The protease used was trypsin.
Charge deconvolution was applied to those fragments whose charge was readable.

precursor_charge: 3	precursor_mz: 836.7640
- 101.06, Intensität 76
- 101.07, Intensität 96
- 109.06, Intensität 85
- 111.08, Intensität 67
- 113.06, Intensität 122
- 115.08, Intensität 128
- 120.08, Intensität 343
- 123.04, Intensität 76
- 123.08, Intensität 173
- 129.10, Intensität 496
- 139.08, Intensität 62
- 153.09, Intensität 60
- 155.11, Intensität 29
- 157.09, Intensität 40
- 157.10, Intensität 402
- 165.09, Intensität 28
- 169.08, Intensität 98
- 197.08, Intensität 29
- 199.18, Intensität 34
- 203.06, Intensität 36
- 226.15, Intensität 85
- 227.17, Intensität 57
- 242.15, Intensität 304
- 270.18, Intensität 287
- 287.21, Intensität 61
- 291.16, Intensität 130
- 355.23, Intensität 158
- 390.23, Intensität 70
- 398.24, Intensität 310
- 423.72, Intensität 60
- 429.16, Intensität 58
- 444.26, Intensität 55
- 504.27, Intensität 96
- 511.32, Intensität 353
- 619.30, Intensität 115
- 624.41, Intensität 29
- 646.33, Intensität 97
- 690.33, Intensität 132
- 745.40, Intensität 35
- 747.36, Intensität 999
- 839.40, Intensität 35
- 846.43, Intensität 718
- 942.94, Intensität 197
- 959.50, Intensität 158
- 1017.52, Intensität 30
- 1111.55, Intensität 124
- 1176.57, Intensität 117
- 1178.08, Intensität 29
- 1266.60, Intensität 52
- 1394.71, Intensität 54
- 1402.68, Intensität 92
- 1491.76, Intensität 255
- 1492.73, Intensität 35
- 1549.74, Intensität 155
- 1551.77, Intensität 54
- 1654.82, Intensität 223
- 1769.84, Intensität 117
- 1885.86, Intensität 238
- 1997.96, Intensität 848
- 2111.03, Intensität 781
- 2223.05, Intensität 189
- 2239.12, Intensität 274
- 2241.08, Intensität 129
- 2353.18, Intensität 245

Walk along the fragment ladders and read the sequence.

Taking the precursor at m/z 836.7640 with its charge of 3+, we get a neutral mass of 2507.270 Da.

y ladder from the C-terminus, baseline water + proton = 19.018:
y 291.16: +272.14 = an unresolved gap
y 390.23: +99.07 = V
y 504.27: +114.04 = N
y 619.30: +115.03 = D
y 690.33: +71.03 = A
y 747.36: +57.03 = G
y 846.43: +99.07 = V
y 1266.60: +420.17 = an unresolved gap
y 1394.71: +128.11 = K
y 1491.76: +97.05 = P
y 1654.82: +163.06 = Y
y 1769.84: +115.02 = D
y 1997.96: +228.12 = maybe D + L/I, or E + V; order not shown
y 2111.03: +113.07 = L/I
Whole peptide (MH+) minus the last y ion: 397.25 = an unresolved gap

The b series goes from the N-terminus, and its starting value is a proton (1.007):
b 157.10: +156.09 = maybe R, or G + V; order not shown
b 270.18: +113.08 = L/I
b 398.24: +128.06 = Q
b 511.32: +113.08 = L/I
b 624.41: +113.09 = L/I
b 1017.52: +393.11 = an unresolved gap

Given the precursor mass, the b ion at 624.41 and the y ion at 1769.84 break bonds that are 115.03 apart: D

These singly charged ions give only part of the sequence: [156.09]LQLLDDYPK[420.17]VGADNV[272.14]. Mass does not tell L from I, so L stands for either.

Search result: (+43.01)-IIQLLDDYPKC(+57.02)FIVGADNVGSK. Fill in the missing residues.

The gap of 156.09 is (+43.01)-I, calculated 156.090.
The gap of 420.17 is C(+57.02)FI, calculated 420.183.
The gap of 272.14 is GSK, calculated 272.148.
Peptide mass: 2507.273 Da (calculated).

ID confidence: 0.90
Explained peaks: 101.07 (imm(Q)); 109.06 (y2-17(2+)); 120.08 (imm(F)); 129.10 (a1); 157.10 (b1); 199.18 (int(LL-28)); 226.15 (int(PK)); 227.17 (int(LL)); 242.15 (int(IQ)); 270.18 (b2); 291.16 (y3); 355.23 (int(IQL)); 390.23 (y4); 398.24 (b3); 423.72 (y9(2+)); 504.27 (y5); 511.32 (b4); 619.30 (y6); 624.41 (b5); 646.33 (int(PKC(+57.02)FI)); 690.33 (y7); 745.40 (int(PKC(+57.02)FIV)); 747.36 (y8); 846.43 (y9); 942.94 (y17(2+)); 1017.52 (b8); 1111.55 (y20-17(2+)); 1266.60 (y12); 1394.71 (y13); 1491.76 (y14); 1654.82 (y15); 1769.84 (y16); 1997.96 (y18); 2111.03 (y19); 2239.12 (y20)